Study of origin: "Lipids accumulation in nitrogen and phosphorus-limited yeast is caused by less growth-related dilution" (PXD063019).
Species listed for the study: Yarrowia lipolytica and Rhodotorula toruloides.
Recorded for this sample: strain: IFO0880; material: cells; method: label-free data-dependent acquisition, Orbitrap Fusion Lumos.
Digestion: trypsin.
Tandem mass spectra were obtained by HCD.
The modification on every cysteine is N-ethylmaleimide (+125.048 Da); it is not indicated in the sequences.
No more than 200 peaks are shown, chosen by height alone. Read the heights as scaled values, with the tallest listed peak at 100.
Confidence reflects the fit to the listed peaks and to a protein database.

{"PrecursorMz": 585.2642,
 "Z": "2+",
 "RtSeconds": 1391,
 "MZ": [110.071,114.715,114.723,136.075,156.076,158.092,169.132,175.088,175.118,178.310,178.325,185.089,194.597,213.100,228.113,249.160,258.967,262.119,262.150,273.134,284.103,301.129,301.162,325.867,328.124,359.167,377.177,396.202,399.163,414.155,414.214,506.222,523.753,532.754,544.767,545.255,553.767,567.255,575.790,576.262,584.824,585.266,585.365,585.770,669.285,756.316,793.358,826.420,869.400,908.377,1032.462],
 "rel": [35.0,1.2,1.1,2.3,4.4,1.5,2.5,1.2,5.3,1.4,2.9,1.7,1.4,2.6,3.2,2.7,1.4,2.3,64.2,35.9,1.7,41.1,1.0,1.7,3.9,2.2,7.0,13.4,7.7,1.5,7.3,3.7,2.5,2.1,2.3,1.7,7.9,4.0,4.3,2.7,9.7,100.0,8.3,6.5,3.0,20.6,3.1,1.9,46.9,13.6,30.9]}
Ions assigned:
Imm-H: 110.071
Imm-Y: 136.075
y1-NH3: 158.092
y1: 175.118
y2: 262.150
a2: 273.134
b2: 301.129
y3-H2O: 359.167
y3: 377.177
b3-H2O: 396.202
b3: 414.214
y4: 506.222
parent-H2O^2+: 576.262
parent^2+: 585.266
parent^2+ isotope: 585.770
y5: 669.285
y6: 756.316
b6: 793.358
y7: 869.400
b7: 908.377
y8: 1032.462
Rank 1: HYISYEDSR
Reliability: confident, 99%
Calculated monoisotopic mass: 1168.5149 Da; Cleavages seen: 8 of 8; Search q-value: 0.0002; Residues the ladder does not order: none